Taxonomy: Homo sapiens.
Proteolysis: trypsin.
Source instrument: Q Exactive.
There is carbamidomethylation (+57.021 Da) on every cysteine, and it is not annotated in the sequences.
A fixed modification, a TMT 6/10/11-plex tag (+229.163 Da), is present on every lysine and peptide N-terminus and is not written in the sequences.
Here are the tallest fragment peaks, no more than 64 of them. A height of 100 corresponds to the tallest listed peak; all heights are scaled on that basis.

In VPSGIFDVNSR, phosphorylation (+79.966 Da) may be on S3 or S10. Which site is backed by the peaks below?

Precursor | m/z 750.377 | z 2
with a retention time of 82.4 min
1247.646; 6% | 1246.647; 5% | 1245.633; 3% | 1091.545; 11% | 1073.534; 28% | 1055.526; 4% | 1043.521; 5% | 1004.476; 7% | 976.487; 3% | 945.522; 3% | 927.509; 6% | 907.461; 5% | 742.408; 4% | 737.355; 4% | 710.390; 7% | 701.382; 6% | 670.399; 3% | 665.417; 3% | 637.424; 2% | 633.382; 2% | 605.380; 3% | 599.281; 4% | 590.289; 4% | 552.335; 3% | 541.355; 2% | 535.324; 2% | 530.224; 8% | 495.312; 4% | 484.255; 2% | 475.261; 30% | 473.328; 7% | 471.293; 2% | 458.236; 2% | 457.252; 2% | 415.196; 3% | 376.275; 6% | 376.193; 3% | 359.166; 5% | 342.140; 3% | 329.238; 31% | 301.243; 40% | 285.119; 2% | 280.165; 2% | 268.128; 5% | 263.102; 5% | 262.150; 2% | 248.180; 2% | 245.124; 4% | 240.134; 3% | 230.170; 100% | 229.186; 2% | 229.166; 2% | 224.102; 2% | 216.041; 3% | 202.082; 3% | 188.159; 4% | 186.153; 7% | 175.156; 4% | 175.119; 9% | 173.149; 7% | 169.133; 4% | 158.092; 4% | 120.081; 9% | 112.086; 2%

The position is S3, as in VPS[Phospho]GIFDVNSR. Judged by y4 at 475.261, y6 at 737.355 and y8 at 907.461, the fit is to S3 and not to S10.

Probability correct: 0.99
Fragment assignments:
immonium R-NH3: 112.086
immonium F: 120.081
y1-NH3: 158.092
y1: 175.119
internal-NS: 202.082
tag ion: 230.170
y2-NH3: 245.124
y2: 262.150
internal-FD: 263.102
a1: 301.243
b1: 329.238
y3-NH3: 359.166
y3: 376.193
y4-H2O: 457.252
y4-NH3: 458.236
y4: 475.261
b3-H3PO4: 495.312
b4-H3PO4: 552.335
y5: 590.289
b5-H3PO4: 665.417
prec-H3PO4^2+: 701.382
y6: 737.355
y8: 907.461
b7-H3PO4: 927.509
y9-H3PO4: 976.487
y10-H3PO4: 1073.534